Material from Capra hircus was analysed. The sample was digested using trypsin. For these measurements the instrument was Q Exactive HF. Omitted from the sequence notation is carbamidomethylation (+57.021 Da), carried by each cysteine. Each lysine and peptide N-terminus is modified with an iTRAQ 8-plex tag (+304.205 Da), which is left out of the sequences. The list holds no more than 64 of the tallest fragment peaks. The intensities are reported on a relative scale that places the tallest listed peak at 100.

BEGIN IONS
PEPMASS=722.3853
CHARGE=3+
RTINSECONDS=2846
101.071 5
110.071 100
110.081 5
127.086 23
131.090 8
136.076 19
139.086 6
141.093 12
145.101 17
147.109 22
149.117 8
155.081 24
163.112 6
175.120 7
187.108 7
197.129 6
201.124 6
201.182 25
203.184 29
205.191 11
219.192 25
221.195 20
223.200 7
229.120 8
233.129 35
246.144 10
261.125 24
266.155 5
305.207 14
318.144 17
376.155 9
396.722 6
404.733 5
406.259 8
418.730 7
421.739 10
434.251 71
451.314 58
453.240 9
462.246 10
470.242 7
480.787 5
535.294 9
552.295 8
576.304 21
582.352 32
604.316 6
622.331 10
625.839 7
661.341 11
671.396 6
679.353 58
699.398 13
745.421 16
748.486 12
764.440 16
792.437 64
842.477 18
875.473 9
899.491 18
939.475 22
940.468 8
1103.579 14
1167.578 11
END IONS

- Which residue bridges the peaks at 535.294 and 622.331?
  Observed 87.037, residue mass 87.032, matched to serine (S).

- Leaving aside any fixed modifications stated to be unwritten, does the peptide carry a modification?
  Yes, oxidation on M6.

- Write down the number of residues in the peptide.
  Residue count: 14.

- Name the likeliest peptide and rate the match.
  ETSGLM(+15.99)LDVGPYMK
Probability: 99%
Not ruled out: none close

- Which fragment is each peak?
  136.076 = imm Y; 318.144 = int. GLM(+15.99); 406.259 = a1; 421.739 = y4++; 434.251 = b1; 451.314 = y1; 535.294 = b2; 582.352 = y2; 604.316 = b3-H2O; 622.331 = b3; 661.341 = b4-H2O; 679.353 = b4; 745.421 = y3; 764.440 = a5; 792.437 = b5; 842.477 = y4; 875.473 = b6-CH4SO; 899.491 = y5; 939.475 = b6; 1103.579 = b8-CH4SO; 1167.578 = b8

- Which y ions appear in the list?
  y1, y2, y3, y4 and y5.